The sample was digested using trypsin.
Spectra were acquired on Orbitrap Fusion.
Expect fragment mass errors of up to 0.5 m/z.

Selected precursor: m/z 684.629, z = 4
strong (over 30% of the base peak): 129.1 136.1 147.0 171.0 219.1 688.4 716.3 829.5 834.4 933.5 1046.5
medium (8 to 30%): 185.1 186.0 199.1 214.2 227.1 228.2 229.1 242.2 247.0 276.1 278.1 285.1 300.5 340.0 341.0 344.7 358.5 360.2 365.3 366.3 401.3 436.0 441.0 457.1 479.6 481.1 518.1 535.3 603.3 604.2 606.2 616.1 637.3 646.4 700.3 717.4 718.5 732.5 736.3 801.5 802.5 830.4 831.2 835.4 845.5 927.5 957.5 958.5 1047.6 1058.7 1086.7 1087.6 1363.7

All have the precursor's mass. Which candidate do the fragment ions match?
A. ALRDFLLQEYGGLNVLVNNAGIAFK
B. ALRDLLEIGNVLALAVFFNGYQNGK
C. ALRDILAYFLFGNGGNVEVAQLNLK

Option A: ALRDFLLQEYGGLNVLVNNAGIAFK.

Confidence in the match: 99%
Fragment matches:
y1-H2O 129.1
imm Y 136.1
y1 147.0
b3²⁺ 171.0
b2 185.1
y2-H2O 276.1
y3 365.3
y5 535.3
b5 603.3
y6 606.2
a6 688.4
b6 716.3
b6+i 717.4
a7 801.5
b7 829.5
b7+i 830.4
y8 834.4
b15²⁺ 845.5
y9 933.5
b8 957.5
y10 1046.5
y10+i 1047.6
b9 1086.7
b9+i 1087.6
b12 1363.7